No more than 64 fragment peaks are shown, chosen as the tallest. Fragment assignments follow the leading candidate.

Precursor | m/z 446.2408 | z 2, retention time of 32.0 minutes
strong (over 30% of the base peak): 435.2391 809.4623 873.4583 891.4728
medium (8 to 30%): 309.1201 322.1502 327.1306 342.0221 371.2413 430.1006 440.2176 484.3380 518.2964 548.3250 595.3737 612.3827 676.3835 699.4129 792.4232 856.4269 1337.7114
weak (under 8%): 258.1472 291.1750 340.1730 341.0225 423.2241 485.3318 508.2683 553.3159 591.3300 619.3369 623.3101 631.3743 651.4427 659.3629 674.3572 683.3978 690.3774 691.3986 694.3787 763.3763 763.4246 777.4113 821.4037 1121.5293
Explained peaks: y2 at 322.15; b3-NH3 at 327.13; y3-CH4SO at 371.24; y3 at 435.24; b4-NH3 at 440.22; y4 at 548.33; y5-CH4SO at 612.38; y5-NH3 at 659.36; y5 at 676.38; y6-CH4SO at 699.41; y6 at 763.42; precursor at 891.47
Proposed peptide: QSQLLM[Oxidation]R
ID confidence: 0.99
Elemental formula: C36H66N12O12S; Cleavages seen: 5 of 6; Neutral mass: 890.467 Da; Order not shown by the fragments: M6-R7

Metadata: Species: Xenopus laevis. Experimental condition: material: chromatin immunoprecipitate from sperm nuclei replicated in egg extract; extract: formaldehyde cross-linked chromatin immunoprecipitation, in-gel tryptic digest. The protein sample was treated with trypsin for digestion. Instrument = TripleTOF 4600.